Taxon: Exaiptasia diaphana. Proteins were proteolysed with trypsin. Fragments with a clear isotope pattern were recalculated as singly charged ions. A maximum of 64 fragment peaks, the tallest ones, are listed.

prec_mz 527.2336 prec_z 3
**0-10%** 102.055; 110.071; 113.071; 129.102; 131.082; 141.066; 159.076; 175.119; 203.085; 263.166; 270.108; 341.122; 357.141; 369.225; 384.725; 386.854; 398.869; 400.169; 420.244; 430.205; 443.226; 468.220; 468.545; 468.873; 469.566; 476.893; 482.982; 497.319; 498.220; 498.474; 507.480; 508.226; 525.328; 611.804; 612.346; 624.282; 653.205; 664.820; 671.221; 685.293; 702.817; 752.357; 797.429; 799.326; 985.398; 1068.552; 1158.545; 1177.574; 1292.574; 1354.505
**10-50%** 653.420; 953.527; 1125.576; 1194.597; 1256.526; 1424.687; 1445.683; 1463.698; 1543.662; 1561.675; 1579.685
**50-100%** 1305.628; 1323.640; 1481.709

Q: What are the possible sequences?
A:
1. GTES[Phospho]GDNADKPPRR (very high)

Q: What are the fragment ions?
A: 175.119 y(1) | 525.328 y(4) | 263.166 y(4)²⁺ | 653.420 y(5) | 384.725 y(6)²⁺ | 420.244 y(7)²⁺ | 953.527 y(8) | 1068.552 y(9) | 1125.576 y(10) | 1292.574 y(11) | 508.226 y(13)³⁺ | 159.076 b(2) | 1194.597 y(11)-H3PO4 | 1323.640 y(12)-H3PO4 | 1424.687 y(13)-H3PO4 | 141.066 b(2)-H2O | 270.108 b(3)-H2O | 357.141 b(4)-H3PO4 | 131.082 a(2) | 1579.685 prec | 102.055 imm(E)